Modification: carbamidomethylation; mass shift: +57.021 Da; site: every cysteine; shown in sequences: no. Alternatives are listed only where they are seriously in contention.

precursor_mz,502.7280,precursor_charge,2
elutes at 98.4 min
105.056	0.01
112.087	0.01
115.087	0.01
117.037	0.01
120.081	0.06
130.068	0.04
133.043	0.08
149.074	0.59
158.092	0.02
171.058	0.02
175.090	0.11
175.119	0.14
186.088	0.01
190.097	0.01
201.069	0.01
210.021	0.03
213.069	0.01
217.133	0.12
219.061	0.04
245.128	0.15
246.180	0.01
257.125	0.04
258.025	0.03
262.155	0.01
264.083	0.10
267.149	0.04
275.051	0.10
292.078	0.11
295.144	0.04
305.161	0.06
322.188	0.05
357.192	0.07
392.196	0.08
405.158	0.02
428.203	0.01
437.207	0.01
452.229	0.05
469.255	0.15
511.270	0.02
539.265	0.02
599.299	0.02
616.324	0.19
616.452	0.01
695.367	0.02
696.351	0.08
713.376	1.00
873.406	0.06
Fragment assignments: y1+ +R 175.12, y2+ +F 322.19, y3+ +F 469.26, y4+ +F 616.32, y5+ +P 713.38, y5++ 357.19, y6+ +C 873.41, y6++ 437.21, b2+ +MC 292.08, y1-NH3+ 158.09, y2-NH3+ 305.16, y3-NH3+ 452.23, y4-NH3+ 599.30, y5-NH3+ 696.35, a2+ 264.08, int PF-CO 217.13, int PF 245.13, int FF-CO 267.15, int FF 295.14, int PFF 392.20, int CPF 405.16, int PFFF 539.27, imm R-NH3 112.09, imm F 120.08, imm C(cam) 133.04
Best match: MCPFFFR
Reliability: very high, 99%
Modifications: only the fixed ones; Monoisotopic mass: 1003.4408 Da; Bond coverage: 6 of 6; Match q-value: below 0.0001; Neutral mass: 1003.441 Da

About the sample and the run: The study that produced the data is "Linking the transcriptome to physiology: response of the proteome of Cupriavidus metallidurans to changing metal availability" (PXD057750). The sample was obtained from Cupriavidus metallidurans CH34. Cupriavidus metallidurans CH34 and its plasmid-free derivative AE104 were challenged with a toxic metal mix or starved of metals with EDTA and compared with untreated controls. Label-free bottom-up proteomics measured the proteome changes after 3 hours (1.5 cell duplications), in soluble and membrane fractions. Sample conditions: medium: Tris-buffered mineral salt medium with sodium gluconate. enzyme=trypsin. Precursors were fragmented using HCD; instrument: Orbitrap Exploris 480.